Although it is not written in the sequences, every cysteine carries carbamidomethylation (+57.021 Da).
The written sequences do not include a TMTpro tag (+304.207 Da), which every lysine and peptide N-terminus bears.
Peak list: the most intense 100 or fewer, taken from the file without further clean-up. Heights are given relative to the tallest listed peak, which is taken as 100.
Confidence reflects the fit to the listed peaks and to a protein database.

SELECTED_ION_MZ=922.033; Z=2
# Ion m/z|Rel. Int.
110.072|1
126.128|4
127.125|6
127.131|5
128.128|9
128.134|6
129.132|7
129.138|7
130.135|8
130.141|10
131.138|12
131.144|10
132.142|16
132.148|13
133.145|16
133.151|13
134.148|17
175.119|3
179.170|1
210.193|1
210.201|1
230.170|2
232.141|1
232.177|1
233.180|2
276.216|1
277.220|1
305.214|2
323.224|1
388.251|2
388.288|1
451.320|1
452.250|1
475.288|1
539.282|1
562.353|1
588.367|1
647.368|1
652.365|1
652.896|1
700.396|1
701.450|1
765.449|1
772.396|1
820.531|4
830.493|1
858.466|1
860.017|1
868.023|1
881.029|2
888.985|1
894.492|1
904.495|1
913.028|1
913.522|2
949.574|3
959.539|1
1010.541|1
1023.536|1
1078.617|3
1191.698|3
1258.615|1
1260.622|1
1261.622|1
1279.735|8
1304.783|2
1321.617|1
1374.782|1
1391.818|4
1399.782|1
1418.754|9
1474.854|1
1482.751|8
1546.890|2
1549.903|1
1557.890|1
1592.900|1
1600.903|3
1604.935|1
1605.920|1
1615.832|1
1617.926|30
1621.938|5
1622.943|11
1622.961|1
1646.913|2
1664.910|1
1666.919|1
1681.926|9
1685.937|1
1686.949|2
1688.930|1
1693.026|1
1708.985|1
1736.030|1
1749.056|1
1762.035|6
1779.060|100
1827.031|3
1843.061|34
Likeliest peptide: M(+15.99)SLIEEGGVKR 0.90
Mods: oxidation on M1 | Chemical formula: C67[13C]14H141N17[15N]4O24S | Backbone bonds with an ion: 7 of 10 | From protein: Alpha-1,4 glucan phosphorylase (PYGL, A0A9F2R5Y2) | Species: Python bivittatus | Residues whose order the peaks leave open: G7-K10
Assignments:
* 126.128 = tag reporter
* 127.125 = tag reporter
* 127.131 = tag reporter
* 128.128 = tag reporter
* 128.134 = tag reporter
* 129.132 = tag reporter
* 129.138 = tag reporter
* 130.135 = tag reporter
* 130.141 = tag reporter
* 131.138 = tag reporter
* 131.144 = tag reporter
* 132.142 = tag reporter
* 132.148 = tag reporter
* 133.145 = tag reporter
* 133.151 = tag reporter
* 134.148 = tag reporter
* 175.119 = y1
* 305.214 = whole tag
* 452.250 = b1
* 475.288 = y6^2
* 539.282 = b2
* 588.367 = b3-CH4SO
* 652.365 = b3
* 652.896 = y9^2
* 701.450 = b4-CH4SO
* 765.449 = b4
* 820.531 = y5
* 830.493 = b5-CH4SO
* 894.492 = b5
* 913.028 = p-H2O^2
* 913.522 = p-NH3^2
* 949.574 = y6
* 959.539 = b6-CH4SO
* 1023.536 = b6
* 1078.617 = y7
* 1191.698 = y8
* 1304.783 = y9
* 1374.782 = y10-NH3
* 1391.818 = y10
* 1843.061 = p

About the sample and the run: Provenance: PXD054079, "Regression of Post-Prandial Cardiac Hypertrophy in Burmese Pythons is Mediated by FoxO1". Biological source: Python bivittatus. Recorded for this sample: material: heart ventricle tissue; mixed: pooled feeding timepoints (TMT multiplex). Protein digestion was performed with trypsin. Acquisition instrument: Q Exactive HF-X. The software merged each recognised isotope cluster into one peak at charge 1.